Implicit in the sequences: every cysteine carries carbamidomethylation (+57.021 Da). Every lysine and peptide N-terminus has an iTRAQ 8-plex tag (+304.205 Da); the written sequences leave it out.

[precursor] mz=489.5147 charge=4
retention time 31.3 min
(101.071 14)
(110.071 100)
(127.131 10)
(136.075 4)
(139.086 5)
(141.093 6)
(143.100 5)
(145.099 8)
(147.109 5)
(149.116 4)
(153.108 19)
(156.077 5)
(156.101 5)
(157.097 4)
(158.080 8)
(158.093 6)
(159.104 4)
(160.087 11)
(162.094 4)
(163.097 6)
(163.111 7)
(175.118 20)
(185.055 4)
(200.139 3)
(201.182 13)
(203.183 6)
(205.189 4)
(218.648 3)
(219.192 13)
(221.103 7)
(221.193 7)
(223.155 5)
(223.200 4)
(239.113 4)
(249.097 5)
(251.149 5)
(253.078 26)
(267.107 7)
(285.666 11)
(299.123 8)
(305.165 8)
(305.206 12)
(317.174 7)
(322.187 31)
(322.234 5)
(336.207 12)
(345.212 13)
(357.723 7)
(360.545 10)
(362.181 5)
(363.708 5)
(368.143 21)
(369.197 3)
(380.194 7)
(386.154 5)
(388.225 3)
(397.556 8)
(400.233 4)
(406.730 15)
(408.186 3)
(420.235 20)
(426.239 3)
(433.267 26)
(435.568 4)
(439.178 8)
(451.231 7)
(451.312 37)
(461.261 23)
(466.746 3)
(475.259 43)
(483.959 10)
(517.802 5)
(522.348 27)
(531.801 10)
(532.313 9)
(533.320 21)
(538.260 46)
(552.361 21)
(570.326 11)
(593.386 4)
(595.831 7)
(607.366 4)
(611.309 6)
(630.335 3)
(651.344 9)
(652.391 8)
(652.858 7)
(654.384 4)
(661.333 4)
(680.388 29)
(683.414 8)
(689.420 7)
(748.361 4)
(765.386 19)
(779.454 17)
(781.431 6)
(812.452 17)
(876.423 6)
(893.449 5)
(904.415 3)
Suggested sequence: QHIEHLQNISEFR (prob. 99%)
Elemental formula: C79[13C]7H135N26[15N]O25
Calculated mass: 1954.0328 Da
Mass error: -1.6 ppm
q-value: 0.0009
From protein: Beta-thymosin 3 (C7M84_021315, A0A423U8V3)
Residues: 417-429
Order not shown by the fragments: none
Fragment assignments:
175.12: y1 +R
322.19: y2 +F
451.23: y3 +E
538.26: y4 +S
651.34: y5 +I
765.39: y6 +N
893.45: y7 +Q
433.27: b1 +Q
570.33: b2 +H
285.67: b2++
683.41: b3 +I
812.45: b4 +E
406.73: b4++
475.26: b5++ +H
317.17: b5+++
531.80: b6++ +L
595.83: b7++ +Q
397.56: b7+++
652.86: b8++ +N
435.57: b8+++
158.09: y1-NH3
748.36: y6-NH3
876.42: y7-NH3
466.75: b5-NH3++
223.16: int. HI-CO
239.11: int. EH-CO
249.10: int. EH-H2O
251.15: int. HI
267.11: int. EH
362.18: int. HIE-H2O
380.19: int. HIE
101.07: immonium Q
110.07: immonium H

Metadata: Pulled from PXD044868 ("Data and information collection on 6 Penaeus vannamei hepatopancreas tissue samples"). The sample under study is from Penaeus vannamei. Experimental condition: material: hepatopancreas; treatment: white spot syndrome virus infection; time: 12 h post infection. The protein sample was treated with trypsin for digestion. Instrument: Q Exactive HF.